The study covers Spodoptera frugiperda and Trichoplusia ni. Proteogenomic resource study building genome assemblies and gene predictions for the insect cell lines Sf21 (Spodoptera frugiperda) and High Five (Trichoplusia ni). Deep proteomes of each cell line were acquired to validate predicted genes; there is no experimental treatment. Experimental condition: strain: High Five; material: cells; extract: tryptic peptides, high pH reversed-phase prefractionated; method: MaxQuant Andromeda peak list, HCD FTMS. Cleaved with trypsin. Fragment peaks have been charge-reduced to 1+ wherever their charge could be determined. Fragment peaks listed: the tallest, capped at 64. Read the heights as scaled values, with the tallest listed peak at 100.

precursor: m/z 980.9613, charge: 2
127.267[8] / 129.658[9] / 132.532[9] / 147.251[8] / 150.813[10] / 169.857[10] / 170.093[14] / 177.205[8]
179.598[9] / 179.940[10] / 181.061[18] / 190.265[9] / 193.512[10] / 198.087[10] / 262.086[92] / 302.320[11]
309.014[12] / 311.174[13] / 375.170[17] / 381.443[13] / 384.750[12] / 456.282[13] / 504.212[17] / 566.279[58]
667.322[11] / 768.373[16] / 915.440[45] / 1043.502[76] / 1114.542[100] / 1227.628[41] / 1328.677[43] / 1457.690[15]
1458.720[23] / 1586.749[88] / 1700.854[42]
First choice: NM[Oxidation]LEETLAQFTTPMYR
Reliability: 99%
Mods: oxidation on M2; Calculated mass: 1959.9070 Da; Precursor error: +0.5 ppm; Intensity explained: 71%; Bonds covered: 11 of 15; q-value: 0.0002; Order taken from the database: N1-M2, P13-R16
Annotated peaks: 566.279 is y4; 667.322 is y5 +T; 768.373 is y6 +T; 915.440 is y7 +F; 1043.502 is y8 +Q; 1114.542 is y9 +A; 1227.628 is y10 +L; 1328.677 is y11 +T; 1457.690 is y12 +E; 1586.749 is y13 +E; 262.086 is b2 +NM[Oxidation]; 375.170 is b3 +L; 504.212 is b4 +E; 198.087 is b2-CH4SO; 311.174 is b3-CH4SO